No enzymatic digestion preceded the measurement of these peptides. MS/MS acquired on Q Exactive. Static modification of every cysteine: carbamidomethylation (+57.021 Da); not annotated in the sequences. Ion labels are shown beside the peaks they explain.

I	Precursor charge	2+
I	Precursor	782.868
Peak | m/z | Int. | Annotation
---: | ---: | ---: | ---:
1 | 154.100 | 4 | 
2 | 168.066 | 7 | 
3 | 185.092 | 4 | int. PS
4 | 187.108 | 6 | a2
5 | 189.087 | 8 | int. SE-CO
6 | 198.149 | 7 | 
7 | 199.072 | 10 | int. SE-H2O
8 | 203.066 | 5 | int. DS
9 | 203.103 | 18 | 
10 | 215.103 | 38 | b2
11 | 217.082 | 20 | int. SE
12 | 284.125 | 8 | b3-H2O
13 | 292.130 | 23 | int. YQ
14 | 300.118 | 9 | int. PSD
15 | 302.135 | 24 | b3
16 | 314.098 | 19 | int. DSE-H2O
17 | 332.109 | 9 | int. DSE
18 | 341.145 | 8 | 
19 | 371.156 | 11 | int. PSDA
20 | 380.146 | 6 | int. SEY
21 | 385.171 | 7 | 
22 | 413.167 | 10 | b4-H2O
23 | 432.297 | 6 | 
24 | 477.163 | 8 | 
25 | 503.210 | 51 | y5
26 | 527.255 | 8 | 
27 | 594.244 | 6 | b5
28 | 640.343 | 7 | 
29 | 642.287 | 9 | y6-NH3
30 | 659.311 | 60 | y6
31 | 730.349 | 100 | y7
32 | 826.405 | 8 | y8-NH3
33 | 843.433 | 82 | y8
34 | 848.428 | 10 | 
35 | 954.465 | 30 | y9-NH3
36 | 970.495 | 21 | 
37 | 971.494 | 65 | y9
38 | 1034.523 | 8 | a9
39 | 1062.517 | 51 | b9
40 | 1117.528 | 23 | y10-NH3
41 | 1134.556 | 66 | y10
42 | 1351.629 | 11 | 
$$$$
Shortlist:
  VDSEYQLARPSDAN (almost certain)
PTMs: none
Elemental formula: C65H101N19O26
Share of listed intensity explained: 87%
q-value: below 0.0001
Protein match: Nardilysin (Nrdc, Q8BHG1)
Location: 322-335
Species: Mus musculus
Measured neutral mass: 1563.721 Da